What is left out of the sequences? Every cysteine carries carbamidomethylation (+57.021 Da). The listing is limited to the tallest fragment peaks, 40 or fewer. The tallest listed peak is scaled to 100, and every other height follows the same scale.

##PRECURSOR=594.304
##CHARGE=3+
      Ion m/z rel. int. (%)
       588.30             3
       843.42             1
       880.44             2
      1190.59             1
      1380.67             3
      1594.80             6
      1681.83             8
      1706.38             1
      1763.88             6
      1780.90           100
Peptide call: VSK(+86.04)NEEKPVQMMFK (prob. 35%)
Measured neutral mass: 1779.890 Da
Fragment annotation: 588.30 = prec-H2O^3, 880.44 = y7, 1380.67 = y11, 1594.80 = y12, 1681.83 = y13, 1780.90 = prec

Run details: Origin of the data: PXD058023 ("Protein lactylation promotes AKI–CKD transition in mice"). Species of origin: Mus musculus. Conditions of this sample: material: kidney. enzyme=trypsin. The instrument used was timsTOF Pro. The software merged each recognised isotope cluster into one peak at charge 1.